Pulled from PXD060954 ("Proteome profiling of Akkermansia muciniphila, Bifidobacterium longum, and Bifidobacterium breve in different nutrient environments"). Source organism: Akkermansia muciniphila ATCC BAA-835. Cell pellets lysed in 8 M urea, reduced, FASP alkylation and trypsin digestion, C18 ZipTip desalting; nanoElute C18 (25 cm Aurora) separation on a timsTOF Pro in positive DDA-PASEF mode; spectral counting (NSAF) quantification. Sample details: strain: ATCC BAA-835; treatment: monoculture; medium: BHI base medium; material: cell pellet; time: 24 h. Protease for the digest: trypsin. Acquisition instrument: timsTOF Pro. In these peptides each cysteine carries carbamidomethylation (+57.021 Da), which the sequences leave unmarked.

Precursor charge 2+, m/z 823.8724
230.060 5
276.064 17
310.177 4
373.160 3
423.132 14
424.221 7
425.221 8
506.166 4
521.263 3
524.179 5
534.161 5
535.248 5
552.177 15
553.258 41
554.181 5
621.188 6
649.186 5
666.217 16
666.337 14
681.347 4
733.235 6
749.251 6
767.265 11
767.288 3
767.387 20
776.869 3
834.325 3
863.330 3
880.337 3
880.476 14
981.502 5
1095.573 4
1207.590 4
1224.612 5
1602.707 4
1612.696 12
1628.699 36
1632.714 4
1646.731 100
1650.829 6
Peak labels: 276.064: b2+, 310.177: y2+, 423.132: b3+, 424.221: y3+, 524.179: a4+, 534.161: b4-H2O+, 535.248: y4-H2O+, 552.177: b4+, 553.258: y4+, 649.186: b5-NH3+, 666.217: b5+, 666.337: y5+, 749.251: b6-H2O+, 767.265: b6+, 767.387: y6+, 863.330: b7-NH3+, 880.337: b7+, 880.476: y7+, 1095.573: y9+, 1207.590: y10-NH3+, 1224.612: y10+, 1646.731: precursor+
ID: CDFENTLTIENYK (99%)
Bond coverage: 10 of 12
Protein match: Uncharacterized protein (Amuc_1363, B2UKR4)
Neutral mass: 1645.730 Da